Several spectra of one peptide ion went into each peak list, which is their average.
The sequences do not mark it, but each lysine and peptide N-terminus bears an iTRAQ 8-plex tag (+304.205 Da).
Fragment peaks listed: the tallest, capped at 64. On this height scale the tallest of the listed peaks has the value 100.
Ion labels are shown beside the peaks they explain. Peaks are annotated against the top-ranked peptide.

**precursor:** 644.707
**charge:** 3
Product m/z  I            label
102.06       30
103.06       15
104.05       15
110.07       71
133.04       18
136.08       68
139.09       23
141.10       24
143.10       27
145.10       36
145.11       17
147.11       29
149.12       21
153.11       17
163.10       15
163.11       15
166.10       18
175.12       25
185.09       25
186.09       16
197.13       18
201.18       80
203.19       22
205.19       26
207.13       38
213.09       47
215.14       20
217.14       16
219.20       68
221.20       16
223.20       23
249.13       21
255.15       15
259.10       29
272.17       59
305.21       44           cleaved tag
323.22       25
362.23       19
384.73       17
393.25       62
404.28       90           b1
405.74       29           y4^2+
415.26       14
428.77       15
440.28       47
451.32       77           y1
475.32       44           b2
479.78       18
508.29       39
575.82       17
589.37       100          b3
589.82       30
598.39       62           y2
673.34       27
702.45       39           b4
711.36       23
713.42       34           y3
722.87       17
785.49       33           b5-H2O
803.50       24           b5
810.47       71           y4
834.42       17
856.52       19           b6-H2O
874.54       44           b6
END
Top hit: VANLTAFTPDFK, 0.99
Modifications: only the fixed ones; Formula: C76[13C]14H142N20[15N]2O24; Calculated mass: 1931.0978 Da; Backbone bonds with an ion: 10 of 11; Order taken from the database: F7-T8

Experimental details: The sample was taken from Escherichia coli. Fragmentation by HCD.